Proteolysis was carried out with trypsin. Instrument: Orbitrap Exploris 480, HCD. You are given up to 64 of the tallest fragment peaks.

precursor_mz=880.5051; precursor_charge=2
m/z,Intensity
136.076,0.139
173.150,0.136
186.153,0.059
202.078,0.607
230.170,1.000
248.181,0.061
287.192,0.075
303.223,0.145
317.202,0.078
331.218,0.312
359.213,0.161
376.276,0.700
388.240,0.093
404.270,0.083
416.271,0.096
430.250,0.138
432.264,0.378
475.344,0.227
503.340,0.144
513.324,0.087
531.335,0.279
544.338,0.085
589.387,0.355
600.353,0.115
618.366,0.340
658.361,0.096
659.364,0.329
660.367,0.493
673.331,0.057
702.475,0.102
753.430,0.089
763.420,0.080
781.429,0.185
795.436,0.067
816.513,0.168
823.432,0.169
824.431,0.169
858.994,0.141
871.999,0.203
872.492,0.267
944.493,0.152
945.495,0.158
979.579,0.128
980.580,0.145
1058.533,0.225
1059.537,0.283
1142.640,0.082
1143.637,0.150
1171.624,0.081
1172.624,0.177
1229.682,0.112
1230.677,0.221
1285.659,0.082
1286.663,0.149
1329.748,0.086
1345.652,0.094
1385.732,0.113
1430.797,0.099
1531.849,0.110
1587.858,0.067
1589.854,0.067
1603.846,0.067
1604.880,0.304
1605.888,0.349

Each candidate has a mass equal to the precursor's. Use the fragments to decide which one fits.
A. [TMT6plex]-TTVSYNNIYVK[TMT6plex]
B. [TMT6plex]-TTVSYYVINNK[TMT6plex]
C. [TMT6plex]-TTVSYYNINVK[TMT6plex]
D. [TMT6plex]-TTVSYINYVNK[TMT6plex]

C ([TMT6plex]-TTVSYYNINVK[TMT6plex]). Per candidate, the matched b and y ions number 11 for A, 11 for B, 17 for C and 11 for D.

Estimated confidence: secure
Peak labels:
* 136.076 = Imm-Y
* 230.170 = whole tag
* 303.223 = a1
* 331.218 = b1
* 376.276 = y1
* 404.270 = a2
* 432.264 = b2
* 475.344 = y2
* 503.340 = a3
* 513.324 = b3-H2O
* 531.335 = b3
* 589.387 = y3
* 600.353 = b4-H2O
* 618.366 = b4
* 702.475 = y4
* 753.430 = a5
* 763.420 = b5-H2O
* 781.429 = b5
* 816.513 = y5
* 871.999 = prec-NH3^2+
* 944.493 = b6
* 945.495 = b6 13C
* 979.579 = y6
* 980.580 = y6 13C
* 1058.533 = b7
* 1059.537 = b7 13C
* 1142.640 = y7
* 1171.624 = b8
* 1229.682 = y8
* 1285.659 = b9